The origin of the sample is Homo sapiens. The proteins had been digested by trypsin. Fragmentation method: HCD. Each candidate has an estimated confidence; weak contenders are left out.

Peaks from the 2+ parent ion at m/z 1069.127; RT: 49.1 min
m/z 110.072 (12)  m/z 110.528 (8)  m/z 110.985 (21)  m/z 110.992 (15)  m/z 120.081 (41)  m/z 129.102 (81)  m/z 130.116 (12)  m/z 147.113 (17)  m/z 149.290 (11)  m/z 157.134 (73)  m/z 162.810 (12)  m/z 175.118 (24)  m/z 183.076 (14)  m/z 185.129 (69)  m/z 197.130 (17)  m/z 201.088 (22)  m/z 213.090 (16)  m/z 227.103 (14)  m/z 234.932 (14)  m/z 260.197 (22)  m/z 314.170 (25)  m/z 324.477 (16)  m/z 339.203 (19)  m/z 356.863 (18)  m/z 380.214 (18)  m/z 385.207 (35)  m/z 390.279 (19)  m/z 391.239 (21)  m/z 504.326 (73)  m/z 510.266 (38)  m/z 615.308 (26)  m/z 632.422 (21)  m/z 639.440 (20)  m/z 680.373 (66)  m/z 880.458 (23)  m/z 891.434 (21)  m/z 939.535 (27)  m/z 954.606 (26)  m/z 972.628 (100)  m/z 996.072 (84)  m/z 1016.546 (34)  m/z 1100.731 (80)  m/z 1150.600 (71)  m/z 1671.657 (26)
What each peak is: y(1) = 147.113 | y(2) = 260.197 | y(3) = 391.239 | y(4) = 504.326 | y(5) = 632.422 | y(9) = 972.628 | y(10) = 1100.731 | b(2) = 185.129 | b(3) = 314.170 | b(4) = 385.207 | b(17) 2+ = 939.535 | b(18) 2+ = 996.072 | y(1)-H2O = 129.102 | b(8)-H2O = 891.434 | b(9)-H2O 2+ = 510.266 | a(2) = 157.134 | int EA-H2O = 183.076 | int EA = 201.088 | imm(F) = 120.081
Rank 1: ALEAFETFKKGLGLKIMLK (99%)
Modified residues: none
Calculated monoisotopic mass: 2136.2381 Da
Explained intensity: 61%
Backbone bonds with an ion: 10 of 18
Organism: Homo sapiens
Neutral mass: 2136.239 Da
Stretches of unproven order: A1-L2, F5-K9, G11-L14